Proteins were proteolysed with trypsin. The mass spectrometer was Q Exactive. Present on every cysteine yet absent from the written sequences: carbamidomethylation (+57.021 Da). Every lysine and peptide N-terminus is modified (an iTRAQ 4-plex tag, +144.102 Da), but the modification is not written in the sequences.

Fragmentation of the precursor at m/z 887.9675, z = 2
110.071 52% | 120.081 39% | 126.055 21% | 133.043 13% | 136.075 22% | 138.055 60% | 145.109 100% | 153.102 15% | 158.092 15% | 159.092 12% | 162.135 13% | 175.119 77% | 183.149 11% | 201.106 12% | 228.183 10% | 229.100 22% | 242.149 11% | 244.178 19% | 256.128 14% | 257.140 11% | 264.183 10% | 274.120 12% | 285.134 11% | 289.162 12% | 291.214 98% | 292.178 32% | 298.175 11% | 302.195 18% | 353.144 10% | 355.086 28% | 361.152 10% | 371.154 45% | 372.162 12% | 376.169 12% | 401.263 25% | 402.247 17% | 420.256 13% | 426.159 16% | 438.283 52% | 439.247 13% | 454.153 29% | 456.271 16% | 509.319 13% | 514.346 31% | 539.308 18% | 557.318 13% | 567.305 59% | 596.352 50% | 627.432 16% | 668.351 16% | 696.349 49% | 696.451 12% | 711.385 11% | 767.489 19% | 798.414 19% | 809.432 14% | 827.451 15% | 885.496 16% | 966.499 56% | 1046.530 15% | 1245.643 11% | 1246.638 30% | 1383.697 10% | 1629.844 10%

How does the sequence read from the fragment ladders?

Converting the precursor at m/z 887.9675 (2+) to neutral mass gives 1773.920 Da.

y series, read from the C-terminus, starting from water plus a proton (19.018):
y1 291.214: +272.196 = K(+144.10)
y2 438.283: +147.069 = F
y3 509.319: +71.036 = A
y4 596.352: +87.033 = S
y5 711.385: +115.033 = D
y6 798.414: +87.029 = S
y8 966.499: +168.085 = possibly A + P (order not shown)
Step from the final y ion to the whole peptide (MH+): 808.43 = residues not identified by this step

Reading the b ions from the N-terminus, with a proton (1.007) as the start:
b1 292.178: +291.171 = F with the terminal +144.10
b2 439.247: +147.069 = F
b3 567.305: +128.058 = Q
b4 696.349: +129.044 = E
b5 809.432: +113.083 = L/I

Result: FFQEL(168.085 Da)SDSAFK, incomplete where a mass is shown. Any L could be I.

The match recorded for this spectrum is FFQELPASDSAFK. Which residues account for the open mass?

The gap of 168.085 is PA, calculated 168.090.
Its calculated mass is 1773.918 Da, and the precursor gives 1773.920.

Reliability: 0.99
Annotation:
mz,ion
145.109,whole tag
291.214,y1
567.305,b3
966.499,y8
438.283,y2
596.352,y4
696.349,b4
371.154,int. PASD
120.081,F immonium
292.178,b1
798.414,y6
539.308,a3
668.351,a4
809.432,b5
256.128,int. PAS
509.319,y3
439.247,b2
711.385,y5
264.183,a1